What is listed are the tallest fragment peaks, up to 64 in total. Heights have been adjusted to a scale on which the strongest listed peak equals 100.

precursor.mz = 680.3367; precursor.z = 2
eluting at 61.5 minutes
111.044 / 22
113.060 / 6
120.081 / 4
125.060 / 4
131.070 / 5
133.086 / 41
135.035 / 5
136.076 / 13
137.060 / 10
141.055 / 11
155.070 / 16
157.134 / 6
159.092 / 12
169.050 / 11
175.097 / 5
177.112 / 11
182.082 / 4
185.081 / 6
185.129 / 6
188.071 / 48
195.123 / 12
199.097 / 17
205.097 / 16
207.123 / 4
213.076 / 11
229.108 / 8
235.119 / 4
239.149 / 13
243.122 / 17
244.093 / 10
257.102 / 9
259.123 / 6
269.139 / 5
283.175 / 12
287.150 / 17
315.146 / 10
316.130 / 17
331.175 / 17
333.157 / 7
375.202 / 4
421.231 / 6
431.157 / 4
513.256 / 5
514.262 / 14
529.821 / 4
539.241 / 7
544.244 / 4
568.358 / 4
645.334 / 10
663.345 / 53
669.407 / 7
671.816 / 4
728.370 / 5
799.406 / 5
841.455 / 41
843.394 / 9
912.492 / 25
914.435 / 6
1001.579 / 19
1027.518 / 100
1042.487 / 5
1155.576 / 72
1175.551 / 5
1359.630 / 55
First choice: IAIRNTGDADQW
P(correct): 0.99
Runners-up: n/a
Modifications: none
Formula: C58H90N18O20
Calculated mass: 1358.6579 Da
Intensity explained: 39%
Taxon: Homo sapiens
Neutral mass: 1358.659 Da
Order not shown by the fragments: I1-A2, I3-N5, G7-D8
Fragment matches:
157.13  a2
159.09  Imm-W
185.13  b2
205.10  y1
244.09  internal GDA
315.15  y2-H2O
316.13  y2-NH3
333.16  y2
421.23  b8++
431.16  y3-NH3
514.26  b10++
568.36  b5
669.41  b6
841.46  b8
912.49  b9
1027.52  b10
1155.58  b11
1175.55  y10

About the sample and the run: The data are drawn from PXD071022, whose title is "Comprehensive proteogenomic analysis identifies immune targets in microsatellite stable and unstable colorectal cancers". Sample: Homo sapiens. Sample details: material: primary tumor tissue (colon); clinical group: colorectal adenocarcinoma; extract: HLA class I peptides (W6/32 immunoprecipitation). Undigested sample; no protease applied. Spectra from Orbitrap Ascend.